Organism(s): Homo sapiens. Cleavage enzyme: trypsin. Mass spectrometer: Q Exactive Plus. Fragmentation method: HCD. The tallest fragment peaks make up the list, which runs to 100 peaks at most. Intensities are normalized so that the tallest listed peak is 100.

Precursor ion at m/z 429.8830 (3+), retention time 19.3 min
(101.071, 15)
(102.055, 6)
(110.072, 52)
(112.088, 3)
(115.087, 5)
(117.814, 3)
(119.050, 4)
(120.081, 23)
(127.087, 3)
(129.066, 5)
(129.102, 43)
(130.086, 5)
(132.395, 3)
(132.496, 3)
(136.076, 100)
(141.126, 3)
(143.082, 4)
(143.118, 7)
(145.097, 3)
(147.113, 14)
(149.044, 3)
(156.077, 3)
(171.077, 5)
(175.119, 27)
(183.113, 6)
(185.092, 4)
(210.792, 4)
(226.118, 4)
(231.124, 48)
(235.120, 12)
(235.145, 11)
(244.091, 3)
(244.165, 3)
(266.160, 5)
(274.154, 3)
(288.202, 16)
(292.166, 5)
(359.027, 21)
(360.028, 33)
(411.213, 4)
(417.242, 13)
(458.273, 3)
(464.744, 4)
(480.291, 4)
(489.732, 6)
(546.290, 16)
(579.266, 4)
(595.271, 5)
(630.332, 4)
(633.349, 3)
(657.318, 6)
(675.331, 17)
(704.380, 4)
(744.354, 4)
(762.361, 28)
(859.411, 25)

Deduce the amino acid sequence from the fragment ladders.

Precursor m/z 429.8830 at 3+ works out to 1286.627 Da neutral mass.

y series read C-terminus first; origin at water plus a proton (19.018):
y1 175.119: +156.101 = R
y2 288.202: +113.083 = L/I
y3 417.242: +129.040 = E
y4 546.290: +129.048 = E
y5 675.331: +129.041 = E
y6 762.361: +87.030 = S
y7 859.411: +97.050 = P
The whole peptide (MH+) lies 428.22 above the last y ion, matching unidentified residues

What the steps support is <428.22>PSEEELR; they leave the rest open. Any L could be I.

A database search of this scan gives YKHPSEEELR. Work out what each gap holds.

428.22 Da is YKH, whose residues add up to 428.217.
Calculated mass 1286.626 Da; observed 1286.627 Da.

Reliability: high
Annotated peaks: imm(E) (102.055), imm(H) (110.072), imm(R-NH3) (112.088), imm(Y) (136.076), y1+ (175.119), int. PS (185.092), int. HP (235.120), int. KH (266.160), b2-H2O+ (274.154), y2+ (288.202), b2+ (292.166), b3-H2O+ (411.213), y3+ (417.242), y8-H2O++ (489.732), y4+ (546.290), y5-H2O+ (657.318), y5+ (675.331), y6-H2O+ (744.354), y6+ (762.361), y7+ (859.411)